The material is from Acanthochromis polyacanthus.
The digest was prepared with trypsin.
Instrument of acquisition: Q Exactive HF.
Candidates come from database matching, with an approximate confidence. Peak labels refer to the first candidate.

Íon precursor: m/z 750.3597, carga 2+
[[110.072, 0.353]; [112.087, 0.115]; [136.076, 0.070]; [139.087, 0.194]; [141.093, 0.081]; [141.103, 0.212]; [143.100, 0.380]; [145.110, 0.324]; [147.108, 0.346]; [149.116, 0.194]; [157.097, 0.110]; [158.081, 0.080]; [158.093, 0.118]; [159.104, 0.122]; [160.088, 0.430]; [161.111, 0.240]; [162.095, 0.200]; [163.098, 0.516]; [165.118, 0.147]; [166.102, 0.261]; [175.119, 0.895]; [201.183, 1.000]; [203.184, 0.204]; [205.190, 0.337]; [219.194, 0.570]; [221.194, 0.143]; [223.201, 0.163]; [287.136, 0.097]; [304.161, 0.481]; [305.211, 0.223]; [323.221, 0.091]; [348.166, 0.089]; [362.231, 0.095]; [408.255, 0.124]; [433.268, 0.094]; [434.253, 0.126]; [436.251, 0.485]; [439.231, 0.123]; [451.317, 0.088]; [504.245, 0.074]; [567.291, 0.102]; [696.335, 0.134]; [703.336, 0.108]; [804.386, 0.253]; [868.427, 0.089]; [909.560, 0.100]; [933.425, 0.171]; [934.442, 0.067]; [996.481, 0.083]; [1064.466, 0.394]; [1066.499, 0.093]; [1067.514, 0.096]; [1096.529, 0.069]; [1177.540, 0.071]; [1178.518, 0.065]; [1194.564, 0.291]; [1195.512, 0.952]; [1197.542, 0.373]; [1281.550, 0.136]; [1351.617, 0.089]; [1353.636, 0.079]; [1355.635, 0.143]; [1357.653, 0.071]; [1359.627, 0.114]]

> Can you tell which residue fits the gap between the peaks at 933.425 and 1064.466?
The step is 131.041; methionine (M) has residue mass 131.040 and matches it.

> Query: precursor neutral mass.
Take the m/z, subtract 1.00728, multiply what remains by 2, and you get 1498.705 Da.

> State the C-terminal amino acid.
R (arginine).

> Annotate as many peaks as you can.
175.119 -> y1 +R, 304.161 -> y2 +E, 504.245 -> y4 +AE, 703.336 -> y6 +AQ, 804.386 -> y7 +T, 933.425 -> y8 +E, 1064.466 -> y9 +M, 436.251 -> b1 +(itraq8)-M, 567.291 -> b2 +M, 696.335 -> b3 +E, 868.427 -> b5 +TA, 996.481 -> b6 +Q, 1067.514 -> b7 +A, 158.093 -> y1-NH3, 287.136 -> y2-NH3, 408.255 -> a1, 112.087 -> Imm-R-NH3, 305.211 -> whole tag

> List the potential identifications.
(itraq8)-MMETAQAEER
Chance of being right: 0.99

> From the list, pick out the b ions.
b1, b2, b3, b5, b6 and b7.

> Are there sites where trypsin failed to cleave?
Zero missed sites.